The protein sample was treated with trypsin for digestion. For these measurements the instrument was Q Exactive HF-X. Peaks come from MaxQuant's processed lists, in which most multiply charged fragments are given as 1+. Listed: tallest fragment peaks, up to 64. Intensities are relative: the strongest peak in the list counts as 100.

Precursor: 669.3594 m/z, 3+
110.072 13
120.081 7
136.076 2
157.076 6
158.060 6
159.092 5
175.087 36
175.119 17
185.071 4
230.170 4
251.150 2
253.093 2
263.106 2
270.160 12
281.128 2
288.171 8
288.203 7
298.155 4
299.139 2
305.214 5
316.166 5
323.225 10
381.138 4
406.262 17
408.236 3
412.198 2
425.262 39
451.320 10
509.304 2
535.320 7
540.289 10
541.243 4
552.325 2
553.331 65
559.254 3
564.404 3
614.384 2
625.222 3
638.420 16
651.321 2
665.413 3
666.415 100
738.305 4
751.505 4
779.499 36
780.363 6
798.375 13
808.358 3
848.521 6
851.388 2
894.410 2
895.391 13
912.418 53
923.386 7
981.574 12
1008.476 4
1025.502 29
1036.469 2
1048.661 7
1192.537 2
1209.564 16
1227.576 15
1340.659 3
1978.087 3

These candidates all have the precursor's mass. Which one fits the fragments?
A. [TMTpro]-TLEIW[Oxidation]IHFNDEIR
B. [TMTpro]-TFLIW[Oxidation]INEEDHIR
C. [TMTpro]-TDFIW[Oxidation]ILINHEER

Candidate B. Matched b and y ions by option: 3 for A, 14 for B and 2 for C.

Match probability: 90%
Annotation: b3 = 666.42, b2 = 553.33, y7 = 912.42, y3 = 425.26, b4 = 779.50, y8 = 1025.50, y1 = 175.12, b1 = 406.26, a3 = 638.42, y9-H2O = 1209.56, y9 = 1227.58, y6 = 798.38, y7-NH3 = 895.39, Imm-H = 110.07, b5 = 981.57, y4 = 540.29, int(IW[Oxidation]-CO) = 288.17, Imm-F = 120.08, b2-H2O = 535.32, y2 = 288.20, y6-H2O = 780.36, int(IW[Oxidation]) = 316.17, whole tag = 305.21, Imm-W = 159.09, y8-NH3 = 1008.48, a4 = 751.51, y3-NH3 = 408.24, y10 = 1340.66, int(W[Oxidation]INE) = 559.25, y5-H2O = 651.32, y7-H2O = 894.41, int(DH) = 253.09, int(HI) = 251.15